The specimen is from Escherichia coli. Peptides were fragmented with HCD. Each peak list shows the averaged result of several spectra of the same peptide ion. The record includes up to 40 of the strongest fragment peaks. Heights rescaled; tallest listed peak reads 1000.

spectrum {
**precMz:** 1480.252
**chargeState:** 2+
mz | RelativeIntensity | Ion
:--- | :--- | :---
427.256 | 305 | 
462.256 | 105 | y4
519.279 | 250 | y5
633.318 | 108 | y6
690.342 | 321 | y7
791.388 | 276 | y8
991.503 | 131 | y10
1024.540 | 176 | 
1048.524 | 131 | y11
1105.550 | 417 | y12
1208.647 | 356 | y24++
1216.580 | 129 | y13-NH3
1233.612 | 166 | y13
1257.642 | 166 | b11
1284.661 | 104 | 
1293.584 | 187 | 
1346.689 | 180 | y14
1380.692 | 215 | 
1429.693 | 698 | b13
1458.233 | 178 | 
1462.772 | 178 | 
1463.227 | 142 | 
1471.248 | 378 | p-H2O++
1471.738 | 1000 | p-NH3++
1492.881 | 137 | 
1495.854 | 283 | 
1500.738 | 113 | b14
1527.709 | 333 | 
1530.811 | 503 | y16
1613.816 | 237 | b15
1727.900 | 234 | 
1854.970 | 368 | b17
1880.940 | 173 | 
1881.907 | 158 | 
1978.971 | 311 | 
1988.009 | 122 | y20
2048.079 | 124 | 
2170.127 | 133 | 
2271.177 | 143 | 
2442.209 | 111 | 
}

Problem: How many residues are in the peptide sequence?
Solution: It has 29 residues.

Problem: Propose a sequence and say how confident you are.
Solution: TVNNDTLTIREGDALLQGGSLTGNGSVEK (confidence 99%)

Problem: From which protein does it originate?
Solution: Antigen 43 (flu, P39180), residues 466 to 494.

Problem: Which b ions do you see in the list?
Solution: b11, b13, b14, b15 and b17.

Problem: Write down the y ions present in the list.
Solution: y4, y5, y6, y7, y8, y10, y11, y12, y13, y14, y16, y20 and y24.